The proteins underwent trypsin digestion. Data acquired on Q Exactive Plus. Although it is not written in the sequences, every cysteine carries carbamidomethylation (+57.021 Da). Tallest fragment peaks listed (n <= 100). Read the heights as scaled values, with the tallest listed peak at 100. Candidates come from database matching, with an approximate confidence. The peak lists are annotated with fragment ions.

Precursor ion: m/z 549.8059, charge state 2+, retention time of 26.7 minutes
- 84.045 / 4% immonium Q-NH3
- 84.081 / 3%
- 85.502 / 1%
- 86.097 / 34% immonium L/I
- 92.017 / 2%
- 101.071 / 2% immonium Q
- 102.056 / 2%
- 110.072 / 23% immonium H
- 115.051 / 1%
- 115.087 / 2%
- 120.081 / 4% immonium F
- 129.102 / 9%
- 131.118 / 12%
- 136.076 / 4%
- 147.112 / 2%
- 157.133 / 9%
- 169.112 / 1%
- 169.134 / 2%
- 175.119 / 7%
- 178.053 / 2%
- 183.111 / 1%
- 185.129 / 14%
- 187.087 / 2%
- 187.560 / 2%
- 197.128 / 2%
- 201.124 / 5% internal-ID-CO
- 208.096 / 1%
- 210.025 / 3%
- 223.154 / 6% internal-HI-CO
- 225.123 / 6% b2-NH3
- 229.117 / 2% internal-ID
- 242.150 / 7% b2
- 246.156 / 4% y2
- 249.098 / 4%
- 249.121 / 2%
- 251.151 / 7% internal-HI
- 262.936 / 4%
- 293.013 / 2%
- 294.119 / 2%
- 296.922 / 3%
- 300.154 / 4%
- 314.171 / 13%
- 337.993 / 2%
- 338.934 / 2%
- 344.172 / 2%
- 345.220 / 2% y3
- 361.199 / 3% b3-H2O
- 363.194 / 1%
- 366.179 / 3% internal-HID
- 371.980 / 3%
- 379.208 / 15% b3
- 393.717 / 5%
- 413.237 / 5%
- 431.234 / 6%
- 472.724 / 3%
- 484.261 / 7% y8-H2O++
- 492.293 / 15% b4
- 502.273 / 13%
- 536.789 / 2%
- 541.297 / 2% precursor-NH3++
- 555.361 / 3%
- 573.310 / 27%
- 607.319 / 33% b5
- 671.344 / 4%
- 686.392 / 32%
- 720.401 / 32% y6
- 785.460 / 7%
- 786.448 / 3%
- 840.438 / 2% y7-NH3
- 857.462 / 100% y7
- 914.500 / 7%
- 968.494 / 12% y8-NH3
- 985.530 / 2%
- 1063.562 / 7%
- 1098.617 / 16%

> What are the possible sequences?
{"LQHIDFVRA": "99%"}